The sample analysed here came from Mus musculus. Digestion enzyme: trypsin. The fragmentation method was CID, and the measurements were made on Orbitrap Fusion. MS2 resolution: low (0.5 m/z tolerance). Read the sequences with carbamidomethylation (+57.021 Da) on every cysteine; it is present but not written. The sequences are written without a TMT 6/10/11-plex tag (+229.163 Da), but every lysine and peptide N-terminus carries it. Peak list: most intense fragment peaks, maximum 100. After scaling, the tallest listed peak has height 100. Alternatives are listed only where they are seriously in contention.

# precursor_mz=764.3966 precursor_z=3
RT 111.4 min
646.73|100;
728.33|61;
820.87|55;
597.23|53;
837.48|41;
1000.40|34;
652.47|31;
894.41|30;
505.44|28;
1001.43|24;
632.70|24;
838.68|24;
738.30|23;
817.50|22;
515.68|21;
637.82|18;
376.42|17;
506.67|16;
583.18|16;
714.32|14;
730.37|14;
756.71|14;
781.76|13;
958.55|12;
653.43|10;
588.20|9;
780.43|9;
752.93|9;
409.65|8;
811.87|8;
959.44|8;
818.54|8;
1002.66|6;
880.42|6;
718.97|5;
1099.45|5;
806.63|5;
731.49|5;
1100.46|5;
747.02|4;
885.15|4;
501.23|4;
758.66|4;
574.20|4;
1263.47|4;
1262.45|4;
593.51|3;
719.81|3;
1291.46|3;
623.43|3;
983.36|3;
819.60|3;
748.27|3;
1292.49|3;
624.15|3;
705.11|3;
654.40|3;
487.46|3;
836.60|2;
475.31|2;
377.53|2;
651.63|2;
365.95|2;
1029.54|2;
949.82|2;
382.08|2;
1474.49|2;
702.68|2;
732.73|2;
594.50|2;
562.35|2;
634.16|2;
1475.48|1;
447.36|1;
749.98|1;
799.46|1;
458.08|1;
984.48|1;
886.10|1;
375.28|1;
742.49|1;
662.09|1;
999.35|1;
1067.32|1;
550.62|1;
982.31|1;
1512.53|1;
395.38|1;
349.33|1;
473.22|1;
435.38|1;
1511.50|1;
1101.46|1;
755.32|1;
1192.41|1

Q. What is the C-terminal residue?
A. K = lysine.

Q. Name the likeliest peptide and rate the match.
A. VTYHSPDYVYGQFEK (near certain, 99%)

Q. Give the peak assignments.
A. b9^2+ (646.73), b10^2+ (728.33), b12^2+ (820.87), b8^2+ (597.23), y5 (837.48), y6 (1000.40), y3 (652.47), b13^2+ (894.41), y2 (505.44), y6 13C (1001.43), y5 13C (838.68), y10^2+ (738.30), b5 (817.50), b7^2+ (515.68), b9-18^2+ or b9-17^2+ (637.82), y1 (376.42), b4 (730.37), b11^2+ (756.71), y11^2+ (781.76), b14^2+ (958.55), y3 13C (653.43), y4 (780.43), b5^2+ (409.65), b5 13C (818.54), b10-18^2+ (718.97), y7 (1099.45), b4 13C (731.49), b13-18^2+ (885.15), precursor-18^3+ (758.66), b3 (593.51), y2-18 (487.46), y1 13C (377.53), b4^2+ (365.95), b7 (1029.54), b3 13C (594.50)

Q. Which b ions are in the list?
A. b3, b4, b5, b7, b8, b9, b10, b11, b12, b13 and b14.

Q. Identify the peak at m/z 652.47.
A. The ion y3 accounts for m/z 652.47: the last 3 residues (FEK), charge 1+.

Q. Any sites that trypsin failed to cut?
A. None were missed.

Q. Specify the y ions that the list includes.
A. y1, y2, y3, y4, y5, y6, y7, y10 and y11.